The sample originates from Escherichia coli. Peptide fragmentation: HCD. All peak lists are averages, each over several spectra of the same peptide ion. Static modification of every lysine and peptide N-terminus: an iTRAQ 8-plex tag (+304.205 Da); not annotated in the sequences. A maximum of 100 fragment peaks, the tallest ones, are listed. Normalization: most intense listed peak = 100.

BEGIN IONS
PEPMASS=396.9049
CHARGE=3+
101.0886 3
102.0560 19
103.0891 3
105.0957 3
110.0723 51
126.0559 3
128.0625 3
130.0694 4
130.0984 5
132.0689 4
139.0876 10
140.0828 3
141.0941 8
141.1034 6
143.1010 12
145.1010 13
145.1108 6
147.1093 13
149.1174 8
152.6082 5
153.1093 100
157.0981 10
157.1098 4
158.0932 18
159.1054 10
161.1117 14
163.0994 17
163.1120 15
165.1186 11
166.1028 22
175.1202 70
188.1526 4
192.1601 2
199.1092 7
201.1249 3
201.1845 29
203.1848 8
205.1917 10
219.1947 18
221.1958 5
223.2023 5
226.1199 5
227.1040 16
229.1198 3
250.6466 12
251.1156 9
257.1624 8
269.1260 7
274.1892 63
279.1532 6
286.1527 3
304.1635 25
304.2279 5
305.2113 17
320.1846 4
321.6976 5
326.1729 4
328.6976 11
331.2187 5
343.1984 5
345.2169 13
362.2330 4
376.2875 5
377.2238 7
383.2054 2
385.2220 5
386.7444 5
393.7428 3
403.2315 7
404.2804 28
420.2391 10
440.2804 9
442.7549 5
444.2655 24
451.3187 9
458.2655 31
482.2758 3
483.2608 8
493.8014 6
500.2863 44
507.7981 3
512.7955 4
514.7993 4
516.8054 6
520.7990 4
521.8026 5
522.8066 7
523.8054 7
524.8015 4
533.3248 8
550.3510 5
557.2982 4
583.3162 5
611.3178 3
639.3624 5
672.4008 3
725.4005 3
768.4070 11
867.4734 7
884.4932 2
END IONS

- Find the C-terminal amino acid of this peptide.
  It is arginine (R).

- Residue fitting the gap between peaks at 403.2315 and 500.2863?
  The observed gap, 97.0548, agrees with the residue mass of proline (P), 97.0528.

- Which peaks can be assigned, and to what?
  102.0560: immonium E | 157.1098: y1-H2O | 158.0932: y1-NH3 | 175.1202: y1 | 250.6466: y4 2+ | 257.1624: y2-NH3 | 274.1892: y2 | 305.2113: intact tag | 320.1846: y5-NH3 2+ | 326.1729: internal PEV | 328.6976: y5 2+ | 345.2169: b3 2+ | 376.2875: a1 | 383.2054: internal ERP | 385.2220: y3-H2O | 393.7428: b4 2+ | 403.2315: y3 | 404.2804: b1 | 458.2655: b5 2+ | 482.2758: y4-H2O | 483.2608: y4-NH3 | 500.2863: y4 | 507.7981: b6 2+ | 533.3248: b2 | 639.3624: y5-NH3 | 672.4008: b3-NH3 | 768.4070: y6-NH3

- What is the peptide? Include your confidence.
  VERPEVR [0.99]

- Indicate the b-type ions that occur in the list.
  b1, b2, b3, b4, b5 and b6.

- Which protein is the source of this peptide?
  Glycerol kinase (glpK, P0A6F3), residues 431 to 437.

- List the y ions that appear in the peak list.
  y1, y2, y3, y4 and y5.